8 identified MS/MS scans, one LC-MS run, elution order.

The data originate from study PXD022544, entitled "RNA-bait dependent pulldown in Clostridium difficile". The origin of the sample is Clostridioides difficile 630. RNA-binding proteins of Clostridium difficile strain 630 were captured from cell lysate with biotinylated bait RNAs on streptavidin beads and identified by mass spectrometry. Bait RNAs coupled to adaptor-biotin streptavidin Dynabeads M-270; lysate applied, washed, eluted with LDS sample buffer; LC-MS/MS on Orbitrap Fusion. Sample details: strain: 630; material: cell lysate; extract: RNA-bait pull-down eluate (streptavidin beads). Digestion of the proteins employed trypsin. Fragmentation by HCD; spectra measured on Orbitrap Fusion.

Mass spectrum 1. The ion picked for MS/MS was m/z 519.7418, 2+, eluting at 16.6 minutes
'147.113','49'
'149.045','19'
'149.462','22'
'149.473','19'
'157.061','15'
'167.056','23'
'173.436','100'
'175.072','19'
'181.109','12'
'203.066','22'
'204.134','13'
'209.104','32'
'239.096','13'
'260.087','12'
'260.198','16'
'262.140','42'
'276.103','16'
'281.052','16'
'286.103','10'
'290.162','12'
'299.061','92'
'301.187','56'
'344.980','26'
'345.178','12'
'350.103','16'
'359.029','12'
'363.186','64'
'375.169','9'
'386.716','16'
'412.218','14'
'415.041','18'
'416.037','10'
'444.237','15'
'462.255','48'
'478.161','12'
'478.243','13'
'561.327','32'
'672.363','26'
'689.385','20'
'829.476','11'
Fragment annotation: 147.113 [y1], 262.140 [y2], 363.186 [y3], 462.255 [y4], 561.327 [y5], 689.385 [y6], 203.066 [b2], 350.103 [b3], 478.161 [b4], 345.178 [y3-H2O], 444.237 [y4-H2O], 672.363 [y6-NH3], 286.103 [b3-CH4SO], 175.072 [a2], 375.169 [int M[Oxidation]QV]
Top candidate: SDM[Oxidation]QVVTDK, high, 99%
Chemical formula: C41H71N11O18S | Backbone bonds with an ion: 7 of 8

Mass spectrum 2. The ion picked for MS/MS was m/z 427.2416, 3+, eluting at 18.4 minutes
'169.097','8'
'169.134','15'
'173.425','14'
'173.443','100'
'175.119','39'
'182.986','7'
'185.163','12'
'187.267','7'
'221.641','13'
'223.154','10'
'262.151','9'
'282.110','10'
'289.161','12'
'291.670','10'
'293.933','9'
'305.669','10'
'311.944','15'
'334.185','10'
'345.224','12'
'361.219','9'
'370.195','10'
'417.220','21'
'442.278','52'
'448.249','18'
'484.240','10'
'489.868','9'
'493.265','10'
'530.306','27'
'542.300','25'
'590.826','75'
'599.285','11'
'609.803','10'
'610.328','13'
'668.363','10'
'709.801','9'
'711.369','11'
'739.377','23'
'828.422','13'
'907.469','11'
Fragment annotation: 175.119 [y1], 345.224 [y3], 442.278 [y4], 221.641 [y4^2+], 828.422 [y7], 542.300 [y9^2+], 590.826 [y10^2+], 169.134 [a2], 610.328 [int PVREQ], 739.377 [int PVREQE]
Top candidate: VPVREQEPAVR, high, 99%
Chemical formula: C55H94N18O17 | Backbone bonds with an ion: 6 of 10

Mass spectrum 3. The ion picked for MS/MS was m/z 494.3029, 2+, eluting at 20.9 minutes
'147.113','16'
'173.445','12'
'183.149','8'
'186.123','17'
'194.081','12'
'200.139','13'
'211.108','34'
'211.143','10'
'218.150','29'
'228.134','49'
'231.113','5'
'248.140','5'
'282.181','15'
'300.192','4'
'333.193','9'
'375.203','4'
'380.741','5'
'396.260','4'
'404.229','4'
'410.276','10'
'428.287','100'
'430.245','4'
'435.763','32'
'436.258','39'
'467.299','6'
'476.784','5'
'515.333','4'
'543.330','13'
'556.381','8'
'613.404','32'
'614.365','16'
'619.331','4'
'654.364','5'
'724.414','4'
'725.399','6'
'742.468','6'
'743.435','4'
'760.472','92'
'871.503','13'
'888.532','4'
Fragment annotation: 147.113 [y1], 218.150 [y2], 428.287 [y4], 556.381 [y5], 613.404 [y6], 760.472 [y7], 380.741 [y7^2+], 888.532 [y8], 228.134 [b2], 375.203 [b3], 410.276 [y4-H2O], 871.503 [y8-NH3], 436.258 [y8-NH3^2+], 211.108 [b2-NH3], 200.139 [a2], 183.149 [int PI-CO], 186.123 [int GK], 211.143 [int PI], 282.181 [int PIA], 333.193 [int FGK], 396.260 [int GKPI], 430.245 [int FGKP]
Top candidate: VQFGKPIAK, high, 99%
Chemical formula: C47H78N12O11 | Backbone bonds with an ion: 7 of 8

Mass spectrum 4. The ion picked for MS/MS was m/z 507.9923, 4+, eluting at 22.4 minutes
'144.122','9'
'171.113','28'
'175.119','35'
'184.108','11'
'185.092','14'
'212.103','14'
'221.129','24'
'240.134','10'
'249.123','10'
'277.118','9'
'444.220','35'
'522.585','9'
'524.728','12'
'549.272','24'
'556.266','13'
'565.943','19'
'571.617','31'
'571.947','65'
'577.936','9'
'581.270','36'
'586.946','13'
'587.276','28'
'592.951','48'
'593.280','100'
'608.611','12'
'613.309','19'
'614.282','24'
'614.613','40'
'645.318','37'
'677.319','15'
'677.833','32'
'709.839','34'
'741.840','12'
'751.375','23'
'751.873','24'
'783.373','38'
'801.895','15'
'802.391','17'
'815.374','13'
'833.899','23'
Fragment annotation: 175.119 [y1], 677.319 [y10^2+], 741.840 [y11^2+], 815.374 [y12^2+], 171.113 [b2], 645.318 [y10-CH4SO^2+], 709.839 [y11-CH4SO^2+], 783.373 [y12-CH4SO^2+]
Top candidate: AVQTFEKLERM[Oxidation]ENM[Oxidation]DR, fairly high, 90%
Chemical formula: C83H137N25O30S2 | Backbone bonds with an ion: 5 of 15

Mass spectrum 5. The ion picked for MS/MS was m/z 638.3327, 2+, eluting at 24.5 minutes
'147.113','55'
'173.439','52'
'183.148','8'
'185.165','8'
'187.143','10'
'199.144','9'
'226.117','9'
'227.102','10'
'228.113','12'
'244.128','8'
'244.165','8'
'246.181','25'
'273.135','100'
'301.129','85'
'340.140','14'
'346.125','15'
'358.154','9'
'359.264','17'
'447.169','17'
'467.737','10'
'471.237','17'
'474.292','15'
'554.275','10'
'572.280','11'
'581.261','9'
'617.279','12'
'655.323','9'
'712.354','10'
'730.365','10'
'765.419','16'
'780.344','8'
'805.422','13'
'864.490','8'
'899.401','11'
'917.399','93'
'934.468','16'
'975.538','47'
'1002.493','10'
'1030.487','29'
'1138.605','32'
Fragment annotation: 147.113 [y1], 246.181 [y2], 359.264 [y3], 474.292 [y4], 805.422 [y7], 975.538 [y9], 1138.605 [y10], 301.129 [b2], 358.154 [b3], 471.237 [b4], 572.280 [b5], 917.399 [b8], 1030.487 [b9], 340.140 [b3-H2O], 554.275 [b5-H2O], 655.323 [b6-H2O], 899.401 [b8-H2O], 273.135 [a2], 1002.493 [a9], 346.125 [int TED], 447.169 [int TTED]
Top candidate: HYGLTTEDIVK, high, 99%
Chemical formula: C57H90N14O19 | Backbone bonds with an ion: 9 of 10

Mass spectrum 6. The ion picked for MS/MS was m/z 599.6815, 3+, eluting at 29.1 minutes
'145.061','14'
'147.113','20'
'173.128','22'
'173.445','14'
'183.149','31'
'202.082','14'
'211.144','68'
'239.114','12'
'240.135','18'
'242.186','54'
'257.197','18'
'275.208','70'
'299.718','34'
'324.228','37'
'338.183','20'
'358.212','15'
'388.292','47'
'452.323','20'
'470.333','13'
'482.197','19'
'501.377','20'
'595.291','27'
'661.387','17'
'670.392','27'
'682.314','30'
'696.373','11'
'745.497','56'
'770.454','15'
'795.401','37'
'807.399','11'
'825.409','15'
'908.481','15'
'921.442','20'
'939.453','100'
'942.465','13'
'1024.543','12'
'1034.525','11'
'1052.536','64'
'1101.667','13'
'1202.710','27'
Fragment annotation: 147.113 [y1], 275.208 [y2], 388.292 [y3], 501.377 [y4], 299.718 [y5^2+], 745.497 [y6], 1101.667 [y9], 1202.710 [y10], 670.392 [y11^2+], 770.454 [y13^2+], 145.061 [b2], 696.373 [b7], 825.409 [b8], 939.453 [b9], 1052.536 [b10], 257.197 [y2-H2O], 661.387 [y11-H2O^2+], 240.135 [b3-H2O], 807.399 [b8-H2O], 921.442 [b9-H2O], 1034.525 [b10-H2O], 1024.543 [a10], 183.149 [int PI-CO], 211.144 [int PI], 239.114 [int HT], 242.186 [int IK], 324.228 [int PII], 338.183 [int SIH], 358.212 [int IFP], 452.323 [int PIIK], 482.197 [int HTEN]
Top candidate: GSISIHTENIFPIIKK, high, 99%
Chemical formula: C83H137N21O23 | Backbone bonds with an ion: 13 of 15

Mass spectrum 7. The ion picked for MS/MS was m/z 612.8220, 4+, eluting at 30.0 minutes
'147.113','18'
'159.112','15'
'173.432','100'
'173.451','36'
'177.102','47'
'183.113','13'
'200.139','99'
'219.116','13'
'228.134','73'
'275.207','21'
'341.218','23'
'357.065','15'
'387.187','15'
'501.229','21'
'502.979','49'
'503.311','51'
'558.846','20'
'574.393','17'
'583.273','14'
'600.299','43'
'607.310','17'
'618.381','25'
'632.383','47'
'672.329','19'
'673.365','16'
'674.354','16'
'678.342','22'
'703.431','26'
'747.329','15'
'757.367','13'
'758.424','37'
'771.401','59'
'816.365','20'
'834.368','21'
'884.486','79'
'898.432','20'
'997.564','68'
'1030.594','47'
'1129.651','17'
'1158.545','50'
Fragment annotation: 147.113 [y1], 275.207 [y2], 574.393 [y5], 703.431 [y6], 1030.594 [y9], 1129.651 [y10], 673.365 [y12^2+], 758.424 [y14^2+], 501.229 [b4], 600.299 [b5], 747.329 [b6], 834.368 [b7], 583.273 [b5-NH3], 816.365 [b7-H2O], 387.187 [int GLDT]
Top candidate: KENEVM[Oxidation]SVGLDTVNNVESLVKK, high, 99%
Chemical formula: C103H178N28O38S | Backbone bonds with an ion: 12 of 21

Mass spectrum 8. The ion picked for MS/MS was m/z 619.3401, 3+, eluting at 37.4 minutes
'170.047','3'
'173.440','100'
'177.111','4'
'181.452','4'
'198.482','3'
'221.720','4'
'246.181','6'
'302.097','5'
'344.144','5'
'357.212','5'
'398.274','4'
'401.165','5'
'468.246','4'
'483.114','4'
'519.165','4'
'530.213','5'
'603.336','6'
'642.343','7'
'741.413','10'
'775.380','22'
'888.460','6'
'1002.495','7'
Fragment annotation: 246.181 [y2], 603.336 [y5], 775.380 [y7], 888.460 [y8], 1002.495 [y9], 398.274 [b4], 642.343 [b6], 741.413 [b7], 357.212 [y3-H2O], 302.097 [int GDE], 344.144 [int VED], 401.165 [int GDEV]
Top candidate: VAKVEDVLNIGDEVEVK, high, 99%
Chemical formula: C81H138N20O29 | Backbone bonds with an ion: 8 of 16